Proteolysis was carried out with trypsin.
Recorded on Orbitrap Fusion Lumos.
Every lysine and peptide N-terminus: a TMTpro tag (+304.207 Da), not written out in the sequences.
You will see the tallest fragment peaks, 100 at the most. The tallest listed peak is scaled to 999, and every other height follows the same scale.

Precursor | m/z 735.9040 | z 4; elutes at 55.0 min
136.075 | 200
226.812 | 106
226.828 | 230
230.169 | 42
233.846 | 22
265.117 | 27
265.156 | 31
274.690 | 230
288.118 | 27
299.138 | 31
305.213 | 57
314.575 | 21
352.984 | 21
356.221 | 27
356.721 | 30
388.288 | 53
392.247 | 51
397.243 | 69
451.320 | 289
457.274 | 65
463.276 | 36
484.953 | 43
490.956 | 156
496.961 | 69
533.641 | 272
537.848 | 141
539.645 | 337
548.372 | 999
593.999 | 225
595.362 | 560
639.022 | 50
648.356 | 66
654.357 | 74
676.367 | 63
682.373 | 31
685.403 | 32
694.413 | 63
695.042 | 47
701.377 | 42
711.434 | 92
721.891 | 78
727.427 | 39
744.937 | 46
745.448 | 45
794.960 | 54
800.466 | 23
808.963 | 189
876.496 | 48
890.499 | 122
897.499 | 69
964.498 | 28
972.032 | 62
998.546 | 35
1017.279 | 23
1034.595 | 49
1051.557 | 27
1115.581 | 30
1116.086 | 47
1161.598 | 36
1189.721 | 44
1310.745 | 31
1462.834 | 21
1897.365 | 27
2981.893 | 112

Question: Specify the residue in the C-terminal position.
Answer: Residue: lysine (K).

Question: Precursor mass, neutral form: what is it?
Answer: 2939.587 Da, i.e. (m/z − 1.00728) × 4.

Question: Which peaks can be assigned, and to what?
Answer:
451.320,y1
548.372,y2
274.690,y2(2+)
711.434,y3
356.221,y3(2+)
897.499,y5
998.546,y6
1161.598,y7
392.247,b1
265.156,b2(2+)
537.848,b4(2+)
1189.721,b5
595.362,b5(2+)
397.243,b5(3+)
694.413,b7(2+)
463.276,b7(3+)
744.937,b8(2+)
496.961,b8(3+)
808.963,b9(2+)
539.645,b9(3+)
890.499,b10(2+)
593.999,b10(3+)
972.032,b11(2+)
648.356,b11(3+)
1115.581,b14(2+)
685.403,b7-H2O(2+)
265.117,int(YT)
288.118,int(TGE)
136.075,immonium Y
305.213,whole tag
1116.086,b14(2+) isotope

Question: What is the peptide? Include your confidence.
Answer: SHLKDPTTQYYTGEYPK
Conf.: firm, 99%
Not ruled out: nothing close

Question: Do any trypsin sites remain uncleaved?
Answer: 1 skipped, after K4.